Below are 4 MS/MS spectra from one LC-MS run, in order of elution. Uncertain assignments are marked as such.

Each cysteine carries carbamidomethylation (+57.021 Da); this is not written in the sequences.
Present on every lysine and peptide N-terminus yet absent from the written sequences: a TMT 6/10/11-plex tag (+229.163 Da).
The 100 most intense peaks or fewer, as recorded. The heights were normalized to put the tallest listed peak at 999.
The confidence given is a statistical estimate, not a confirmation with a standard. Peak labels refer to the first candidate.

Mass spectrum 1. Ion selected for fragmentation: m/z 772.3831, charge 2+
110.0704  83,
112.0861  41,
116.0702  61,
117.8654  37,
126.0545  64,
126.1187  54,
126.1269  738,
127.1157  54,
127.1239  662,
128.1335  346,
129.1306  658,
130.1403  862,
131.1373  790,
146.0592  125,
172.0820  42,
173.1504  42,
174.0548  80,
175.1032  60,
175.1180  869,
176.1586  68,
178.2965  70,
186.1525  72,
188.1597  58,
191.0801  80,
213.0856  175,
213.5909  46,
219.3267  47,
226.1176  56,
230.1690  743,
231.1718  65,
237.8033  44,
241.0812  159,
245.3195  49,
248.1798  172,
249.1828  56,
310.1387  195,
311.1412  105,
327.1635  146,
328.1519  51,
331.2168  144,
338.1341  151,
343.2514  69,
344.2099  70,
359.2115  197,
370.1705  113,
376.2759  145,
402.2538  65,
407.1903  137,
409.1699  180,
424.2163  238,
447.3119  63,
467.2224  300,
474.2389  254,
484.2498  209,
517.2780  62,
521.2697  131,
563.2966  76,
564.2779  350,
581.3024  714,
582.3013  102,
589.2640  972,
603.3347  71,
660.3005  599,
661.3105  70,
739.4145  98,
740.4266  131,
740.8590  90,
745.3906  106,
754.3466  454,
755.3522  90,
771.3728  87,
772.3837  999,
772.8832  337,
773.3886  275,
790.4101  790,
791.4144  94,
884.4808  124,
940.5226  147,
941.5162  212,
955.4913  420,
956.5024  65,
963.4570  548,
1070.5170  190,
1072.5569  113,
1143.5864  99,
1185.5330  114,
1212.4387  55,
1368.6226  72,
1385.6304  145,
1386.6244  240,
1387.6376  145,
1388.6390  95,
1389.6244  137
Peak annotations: y1 +R = 175.1180, y4 +PPD = 484.2498, y5 +P = 581.3024, y8 +ALW[Trp->Kynurenin] = 955.4913, y9 +D = 1070.5170, b1 +E = 359.2115, b2 +D = 474.2389, b3 +D = 589.2640, b4 +A = 660.3005, b6 +LW[Trp->Kynurenin] = 963.4570, y3-NH3 = 370.1705, y4-NH3 = 467.2224, y5-H2O = 563.2966, y5-NH3 = 564.2779, y6-NH3 = 754.3466, a1 = 331.2168, precursor 2+ = 772.3837, internal PD = 213.0856, internal PPD = 310.1387, internal PPPD = 407.1903, immonium R-NH3 = 112.0861, cleaved tag = 230.1690, tag reporter = 126.1187, tag reporter = 126.1269, tag reporter = 127.1239, tag reporter = 128.1335, tag reporter = 129.1306, tag reporter = 130.1403, tag reporter = 131.1373, cleaved tag isotope = 231.1718, y5 isotope = 582.3013, y6-NH3 isotope = 755.3522, precursor 2+ isotope = 772.8832, precursor 2+ 2nd isotope = 773.3886, y8 isotope = 956.5024
ID: EDDALW[Trp->Kynurenin]PPPDR
Reliability: strong
Chemical formula: C65[13C]4H103N16[15N]O23; Calculated monoisotopic mass: 1542.7517 Da; Residues whose order the peaks leave open: L5-W6, P8-D10

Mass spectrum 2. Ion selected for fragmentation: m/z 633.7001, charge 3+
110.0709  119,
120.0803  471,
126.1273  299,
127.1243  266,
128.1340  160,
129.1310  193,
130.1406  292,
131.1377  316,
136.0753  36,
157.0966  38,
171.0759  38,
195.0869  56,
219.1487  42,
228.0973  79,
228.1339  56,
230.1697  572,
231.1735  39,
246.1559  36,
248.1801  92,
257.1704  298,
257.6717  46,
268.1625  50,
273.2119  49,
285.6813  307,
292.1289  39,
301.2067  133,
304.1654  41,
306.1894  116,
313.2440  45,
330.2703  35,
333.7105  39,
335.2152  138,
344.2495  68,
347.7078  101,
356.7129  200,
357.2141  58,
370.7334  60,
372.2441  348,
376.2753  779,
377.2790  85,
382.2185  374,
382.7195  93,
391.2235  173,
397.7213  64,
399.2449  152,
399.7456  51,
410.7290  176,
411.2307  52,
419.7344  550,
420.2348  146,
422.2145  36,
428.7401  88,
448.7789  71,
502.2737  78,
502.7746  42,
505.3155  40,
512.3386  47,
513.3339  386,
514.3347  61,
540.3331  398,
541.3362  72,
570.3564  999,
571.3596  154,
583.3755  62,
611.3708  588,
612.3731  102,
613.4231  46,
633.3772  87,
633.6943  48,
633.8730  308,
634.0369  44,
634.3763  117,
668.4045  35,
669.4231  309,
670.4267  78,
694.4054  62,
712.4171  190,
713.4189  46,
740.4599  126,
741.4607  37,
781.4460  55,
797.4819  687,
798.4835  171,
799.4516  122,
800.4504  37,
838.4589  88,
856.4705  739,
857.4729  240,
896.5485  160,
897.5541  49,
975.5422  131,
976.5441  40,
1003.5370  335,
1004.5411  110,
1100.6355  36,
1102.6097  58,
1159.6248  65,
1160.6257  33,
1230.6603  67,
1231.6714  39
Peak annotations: y1 +K = 376.2753, y2 +H = 513.3339, y2 2+ = 257.1704, y3 +G = 570.3564, y3 2+ = 285.6813, y4 +V = 669.4231, y4 2+ = 335.2152, y5 +A = 740.4599, y5 2+ = 370.7334, y6 +G = 797.4819, y6 2+ = 399.2449, y7 +V = 896.5485, y7 2+ = 448.7789, y9 +GF = 1100.6355, b1 +A = 301.2067, b2 +A = 372.2441, b4 +PA = 540.3331, b5 +A = 611.3708, b6 +T = 712.4171, b7 +S = 799.4516, b8 +G = 856.4705, b9 +F = 1003.5370, b10 +V = 1102.6097, b11 +G = 1159.6248, b12 +A = 1230.6603, b6-H2O = 694.4054, b7-H2O = 781.4460, b8-H2O = 838.4589, a1 = 273.2119, a2 = 344.2495, a4 = 512.3386, a5 = 583.3755, a9 = 975.5422, precursor 3+ = 633.6943, internal VG = 157.0966, internal GH = 195.0869, internal VGA = 228.1339, internal SGF = 292.1289, internal GFV = 304.1654, immonium H = 110.0709, immonium F = 120.0803, cleaved tag = 230.1697, tag reporter = 126.1273, tag reporter = 127.1243, tag reporter = 128.1340, tag reporter = 129.1310, tag reporter = 130.1406, tag reporter = 131.1377, cleaved tag isotope = 231.1735, y2 2+ isotope = 257.6717, y1 isotope = 377.2790, y6 2+ isotope = 399.7456, y2 isotope = 514.3347, b4 isotope = 541.3362, y3 isotope = 571.3596, b5 isotope = 612.3731, y4 isotope = 670.4267, b6 isotope = 713.4189, y5 isotope = 741.4607, y6 isotope = 798.4835, b7 isotope = 800.4504, b8 isotope = 857.4729, y7 isotope = 897.5541, a9 isotope = 976.5441, b9 isotope = 1004.5411, b11 isotope = 1160.6257, b12 isotope = 1231.6714
ID: AAPAATSGFVGAVGHK
Reliability: very strong
Chemical formula: C80[13C]8H141N21[15N]2O23; Calculated monoisotopic mass: 1898.0780 Da; Taxon: Mus musculus; Residues whose order the peaks leave open: P3-A4

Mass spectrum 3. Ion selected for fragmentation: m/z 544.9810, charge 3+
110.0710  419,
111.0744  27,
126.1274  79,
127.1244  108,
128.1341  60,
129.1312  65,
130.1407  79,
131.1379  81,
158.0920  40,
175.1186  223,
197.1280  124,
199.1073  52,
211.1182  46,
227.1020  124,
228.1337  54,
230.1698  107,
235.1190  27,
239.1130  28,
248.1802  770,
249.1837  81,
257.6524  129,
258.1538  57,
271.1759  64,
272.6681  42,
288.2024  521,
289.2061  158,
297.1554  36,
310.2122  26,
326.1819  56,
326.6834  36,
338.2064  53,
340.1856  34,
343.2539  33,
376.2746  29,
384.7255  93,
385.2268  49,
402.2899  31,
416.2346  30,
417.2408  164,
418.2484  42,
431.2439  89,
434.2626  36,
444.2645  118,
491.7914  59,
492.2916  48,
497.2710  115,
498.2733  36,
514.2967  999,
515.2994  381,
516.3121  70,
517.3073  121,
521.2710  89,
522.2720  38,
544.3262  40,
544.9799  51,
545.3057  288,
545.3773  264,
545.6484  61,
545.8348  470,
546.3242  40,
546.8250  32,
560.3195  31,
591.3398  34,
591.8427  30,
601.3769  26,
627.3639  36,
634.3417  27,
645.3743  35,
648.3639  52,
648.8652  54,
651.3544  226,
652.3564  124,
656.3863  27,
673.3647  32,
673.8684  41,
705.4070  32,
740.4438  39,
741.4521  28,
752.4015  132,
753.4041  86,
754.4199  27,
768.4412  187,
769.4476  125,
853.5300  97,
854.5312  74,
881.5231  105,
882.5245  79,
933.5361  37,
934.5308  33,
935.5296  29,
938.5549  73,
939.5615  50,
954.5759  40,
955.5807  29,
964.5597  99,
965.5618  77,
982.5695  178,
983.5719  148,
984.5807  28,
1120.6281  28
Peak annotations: y1 +R = 175.1186, y2 +I = 288.2024, y3 +E = 417.2408, y4 +P = 514.2967, y4 2+ = 257.6524, y5 +H = 651.3544, y5 2+ = 326.1819, y6 +T = 752.4015, b5 = 768.4412, b6 +I = 881.5231, b7 +T = 982.5695, b8 2+ +H = 560.3195, b10 2+ +PE = 673.3647, y1-NH3 = 158.0920, y2-NH3 = 271.1759, y4-NH3 = 497.2710, b7-H2O = 964.5597, a5 = 740.4438, a6 = 853.5300, a7 = 954.5759, precursor 3+ = 544.9799, internal PE-CO = 199.1073, internal TH-CO = 211.1182, internal PE = 227.1020, internal HP = 235.1190, internal TH = 239.1130, internal PEI = 340.1856, immonium H = 110.0710, cleaved tag = 230.1698, tag reporter = 126.1274, tag reporter = 127.1244, tag reporter = 128.1341, tag reporter = 129.1312, tag reporter = 130.1407, tag reporter = 131.1379, immonium H isotope = 111.0744, y4 2+ isotope = 258.1538, y2 isotope = 289.2061, y5 2+ isotope = 326.6834, y3 isotope = 418.2484, y4-NH3 isotope = 498.2733, y4 isotope = 515.2994, y5 isotope = 652.3564, b10 2+ isotope = 673.8684, a5 isotope = 741.4521, y6 isotope = 753.4041, b5 isotope = 769.4476, a6 isotope = 854.5312, b6 isotope = 882.5245, a7 isotope = 955.5807, b7-H2O isotope = 965.5618, b7 isotope = 983.5719, b7 2nd isotope = 984.5807
ID: QLLN[Ammonia-loss]SITHPEIR
Reliability: weak
Other contenders: Q[Ammonia-loss]LLNSITHPEIR - very weak

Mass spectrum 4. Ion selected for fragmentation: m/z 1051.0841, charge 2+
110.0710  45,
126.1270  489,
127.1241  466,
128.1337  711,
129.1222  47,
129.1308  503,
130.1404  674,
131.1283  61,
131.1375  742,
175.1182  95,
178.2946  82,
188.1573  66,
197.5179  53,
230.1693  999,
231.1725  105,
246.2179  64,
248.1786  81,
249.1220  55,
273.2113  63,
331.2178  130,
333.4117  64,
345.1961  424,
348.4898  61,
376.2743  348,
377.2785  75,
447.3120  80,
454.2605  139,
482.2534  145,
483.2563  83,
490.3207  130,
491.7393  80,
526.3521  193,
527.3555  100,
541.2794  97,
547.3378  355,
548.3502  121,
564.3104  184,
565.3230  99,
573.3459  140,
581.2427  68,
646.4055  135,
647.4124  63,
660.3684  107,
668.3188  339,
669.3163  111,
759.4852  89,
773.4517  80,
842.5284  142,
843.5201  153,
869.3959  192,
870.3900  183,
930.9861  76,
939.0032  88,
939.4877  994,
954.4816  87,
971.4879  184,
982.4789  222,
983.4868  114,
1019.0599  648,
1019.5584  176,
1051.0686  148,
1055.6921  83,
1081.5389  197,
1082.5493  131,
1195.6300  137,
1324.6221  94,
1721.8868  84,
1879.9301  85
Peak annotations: y1 +K = 376.2743, y2 +N = 490.3207, y3 +G = 547.3378, y4 +V = 646.4055, y5 +L = 759.4852, b1 +D = 345.1961, b2 +H = 482.2534, b4 +AD = 668.3188, b6 +SN = 869.3959, b7 +I = 982.4789, b7 2+ = 491.7393, b8 +V = 1081.5389, b8 2+ = 541.2794, y6-CH4SO = 842.5284, b10-NH3 = 1324.6221, a2 = 454.2605, a7 = 954.4816, immonium H = 110.0710, cleaved tag = 230.1693, tag reporter = 126.1270, tag reporter = 127.1241, tag reporter = 128.1337, tag reporter = 129.1308, tag reporter = 130.1404, tag reporter = 131.1375, cleaved tag isotope = 231.1725, y1 isotope = 377.2785, b2 isotope = 483.2563, y4 isotope = 647.4124, b4 isotope = 669.3163, b7 isotope = 983.4868, b8 isotope = 1082.5493
ID: DHADSNIVIM[Oxidation]LVGNK via the M+1 peak
Reliability: very strong
Chemical formula: C85[13C]8H156N22[15N]2O28S; Calculated monoisotopic mass: 2099.1451 Da; Residues whose order the peaks leave open: A3-D4, S5-N6, I9-M10

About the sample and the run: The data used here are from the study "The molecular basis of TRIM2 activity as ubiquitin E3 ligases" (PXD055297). The study covers Homo sapiens and Mus musculus. Sample conditions: method: TMT isobaric labelling, high pH reversed-phase fractionation, nanoLC-MS/MS DDA; fraction: fraction 3. The protease here was trypsin. The spectra were recorded with HCD fragmentation.